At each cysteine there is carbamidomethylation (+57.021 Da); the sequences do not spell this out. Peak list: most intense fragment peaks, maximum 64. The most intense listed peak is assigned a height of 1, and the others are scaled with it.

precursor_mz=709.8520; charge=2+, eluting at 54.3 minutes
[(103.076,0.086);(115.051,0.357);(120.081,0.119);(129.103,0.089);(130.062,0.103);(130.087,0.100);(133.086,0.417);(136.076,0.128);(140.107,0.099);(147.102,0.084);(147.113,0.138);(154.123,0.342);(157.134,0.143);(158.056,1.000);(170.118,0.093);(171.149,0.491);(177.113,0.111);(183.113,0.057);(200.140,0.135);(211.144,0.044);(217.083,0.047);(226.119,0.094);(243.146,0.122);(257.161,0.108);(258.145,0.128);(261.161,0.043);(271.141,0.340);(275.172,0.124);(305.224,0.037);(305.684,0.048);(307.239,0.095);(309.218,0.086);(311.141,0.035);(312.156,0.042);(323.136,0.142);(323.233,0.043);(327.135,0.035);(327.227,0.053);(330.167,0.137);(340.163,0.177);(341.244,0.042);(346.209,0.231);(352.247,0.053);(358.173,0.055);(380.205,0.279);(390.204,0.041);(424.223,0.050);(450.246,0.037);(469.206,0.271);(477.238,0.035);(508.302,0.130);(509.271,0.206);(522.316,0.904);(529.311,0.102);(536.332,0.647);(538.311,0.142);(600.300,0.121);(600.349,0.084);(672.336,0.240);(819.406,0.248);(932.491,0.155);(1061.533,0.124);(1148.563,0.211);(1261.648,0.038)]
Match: [Carbamyl]-NISELFYYAQK 90%
Elemental formula: C66H95N15O20 | Monoisotopic mass: 1417.6878 Da | Share of listed intensity explained: 48% | Backbone bonds with an ion: 10 of 10 | Neutral mass: 1417.689 Da
Ion assignments: [(147.113, "y1 +K"), (275.172, "y2 +Q"), (346.209, "y3 +A"), (509.271, "y4 +Y"), (672.336, "y5 +Y"), (819.406, "y6 +F"), (932.491, "y7 +L"), (1061.533, "y8 +E"), (1148.563, "y9 +S"), (1261.648, "y10 +I"), (158.056, "b1 +[Carbamyl]-N"), (271.141, "b2 +I"), (358.173, "b3 +S"), (600.300, "b5 +EL"), (129.103, "y1-H2O"), (130.087, "y1-NH3"), (257.161, "y2-H2O"), (258.145, "y2-NH3"), (340.163, "b3-H2O"), (469.206, "b4-H2O"), (130.062, "a1"), (243.146, "a2"), (217.083, "internal SE"), (261.161, "internal LF"), (311.141, "internal FY"), (312.156, "internal ISE-H2O"), (327.135, "internal YY"), (330.167, "internal ISE"), (390.204, "internal ELF"), (424.223, "internal LFY"), (477.238, "internal SELF"), (120.081, "F immonium"), (136.076, "Y immonium")]

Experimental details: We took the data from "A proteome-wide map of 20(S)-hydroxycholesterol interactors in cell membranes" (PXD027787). Sample from Mus musculus. Sample details: strain: NIH3T3; material: cell lysate; extract: biotinylated 20(S)-hydroxycholesterol probe pulldown. The protease used was trypsin. The fragmentation method was HCD.